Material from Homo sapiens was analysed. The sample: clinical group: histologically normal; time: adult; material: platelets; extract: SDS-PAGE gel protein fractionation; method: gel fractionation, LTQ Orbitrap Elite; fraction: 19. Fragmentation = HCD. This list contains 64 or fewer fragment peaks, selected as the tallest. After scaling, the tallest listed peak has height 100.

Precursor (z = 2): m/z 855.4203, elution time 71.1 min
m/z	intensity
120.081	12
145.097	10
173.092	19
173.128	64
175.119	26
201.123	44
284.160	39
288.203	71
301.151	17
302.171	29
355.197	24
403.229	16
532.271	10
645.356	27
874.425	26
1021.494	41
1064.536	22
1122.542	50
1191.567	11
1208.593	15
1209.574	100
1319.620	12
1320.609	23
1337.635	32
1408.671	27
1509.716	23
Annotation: y1 175.119, y2 288.203, y3 403.229, y4 532.271, y5 645.356, y7 874.425, y8 1021.494, y9 1122.542, y10 1209.574, y11 1337.635, y12 1408.671, y13 1509.716, b2 201.123, b3 302.171, y10-H2O 1191.567, y11-H2O 1319.620, y11-NH3 1320.609, b3-H2O 284.160, b4-H2O 355.197, a2 173.128, internal TA-CO 145.097, internal TA 173.092, internal TAQ 301.151, imm(F) 120.081
Sequence: SITAQSTFNDLQ(+0.98)DLR, probability 99%
Modifications: deamidation on Q12
Calculated monoisotopic mass: 1708.8268 Da
Mass error: -0.4 ppm
Bonds covered: 12 of 14